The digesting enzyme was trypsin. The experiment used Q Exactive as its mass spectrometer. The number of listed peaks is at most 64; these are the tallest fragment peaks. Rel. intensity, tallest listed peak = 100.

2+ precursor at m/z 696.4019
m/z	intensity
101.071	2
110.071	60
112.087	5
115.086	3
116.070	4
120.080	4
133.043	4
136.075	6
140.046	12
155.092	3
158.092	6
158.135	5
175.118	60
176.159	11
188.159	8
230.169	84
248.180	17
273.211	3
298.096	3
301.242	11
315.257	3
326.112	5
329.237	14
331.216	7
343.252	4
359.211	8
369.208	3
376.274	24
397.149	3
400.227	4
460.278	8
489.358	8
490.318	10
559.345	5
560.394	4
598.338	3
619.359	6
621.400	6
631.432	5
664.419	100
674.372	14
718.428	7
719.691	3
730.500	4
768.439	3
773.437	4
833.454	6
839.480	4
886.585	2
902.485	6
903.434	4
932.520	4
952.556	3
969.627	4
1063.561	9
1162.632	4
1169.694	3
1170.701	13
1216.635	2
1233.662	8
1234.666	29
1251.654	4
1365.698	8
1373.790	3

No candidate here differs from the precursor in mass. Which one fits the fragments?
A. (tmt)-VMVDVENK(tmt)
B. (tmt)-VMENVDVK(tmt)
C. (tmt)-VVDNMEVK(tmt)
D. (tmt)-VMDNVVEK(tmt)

Selected: A, (tmt)-VMVDVENK(tmt).

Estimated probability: 0.99
Labelled peaks: 230.169 -> whole tag, 301.242 -> a1, 329.237 -> b1, 376.274 -> y1, 460.278 -> b2, 490.318 -> y2, 559.345 -> b3, 619.359 -> y3, 674.372 -> b4, 718.428 -> y4, 773.437 -> b5, 833.454 -> y5, 902.485 -> b6, 932.520 -> y6, 1063.561 -> y7